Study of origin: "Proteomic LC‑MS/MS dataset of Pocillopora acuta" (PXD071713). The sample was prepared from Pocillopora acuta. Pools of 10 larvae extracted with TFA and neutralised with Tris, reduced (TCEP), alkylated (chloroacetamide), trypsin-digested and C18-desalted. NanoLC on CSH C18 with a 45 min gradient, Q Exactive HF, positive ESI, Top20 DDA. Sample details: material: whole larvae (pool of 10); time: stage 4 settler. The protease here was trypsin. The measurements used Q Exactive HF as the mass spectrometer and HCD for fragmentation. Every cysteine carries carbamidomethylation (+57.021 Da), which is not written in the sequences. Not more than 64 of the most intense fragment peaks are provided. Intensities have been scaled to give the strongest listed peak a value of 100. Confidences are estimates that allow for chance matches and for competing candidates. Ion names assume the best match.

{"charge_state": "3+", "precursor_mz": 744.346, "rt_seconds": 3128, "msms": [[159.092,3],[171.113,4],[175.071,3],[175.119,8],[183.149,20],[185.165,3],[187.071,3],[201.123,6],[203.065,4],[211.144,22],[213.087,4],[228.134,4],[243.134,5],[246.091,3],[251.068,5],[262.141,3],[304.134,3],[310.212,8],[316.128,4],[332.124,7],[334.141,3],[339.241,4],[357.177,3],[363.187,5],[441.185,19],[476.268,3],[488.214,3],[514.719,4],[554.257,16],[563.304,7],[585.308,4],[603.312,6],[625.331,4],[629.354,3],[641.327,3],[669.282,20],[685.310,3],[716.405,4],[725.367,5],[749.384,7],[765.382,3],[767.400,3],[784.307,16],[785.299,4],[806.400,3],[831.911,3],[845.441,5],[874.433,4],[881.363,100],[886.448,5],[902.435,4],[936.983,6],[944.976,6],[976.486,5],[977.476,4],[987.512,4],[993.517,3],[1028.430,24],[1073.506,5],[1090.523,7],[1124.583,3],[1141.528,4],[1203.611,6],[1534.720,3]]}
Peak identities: 175.119 (y1), 554.257 (y4), 669.282 (y5), 784.307 (y6), 881.363 (y7), 441.185 (y7^2+), 1028.430 (y8), 514.719 (y8^2+), 171.113 (b2), 228.134 (b3), 357.177 (b4), 603.312 (b6), 845.441 (b8), 976.486 (b9), 1090.523 (b10), 1203.611 (b11), 585.308 (b6-H2O), 1073.506 (b10-NH3), 175.071 (int. DS-CO), 187.071 (int. GE), 203.065 (int. DS), 213.087 (int. PD), 243.134 (int. LE), 246.091 (int. MN), 316.128 (int. GEF-H2O), 334.141 (int. GEF), 488.214 (int. LEMN)
Peptide candidates:
- GLGEFVLEMNIFPDDSYER, probability 99%
Mods: none
Formula: C100H147N23O33S
Theoretical neutral mass: 2230.0252 Da
Bonds covered: 13 of 18
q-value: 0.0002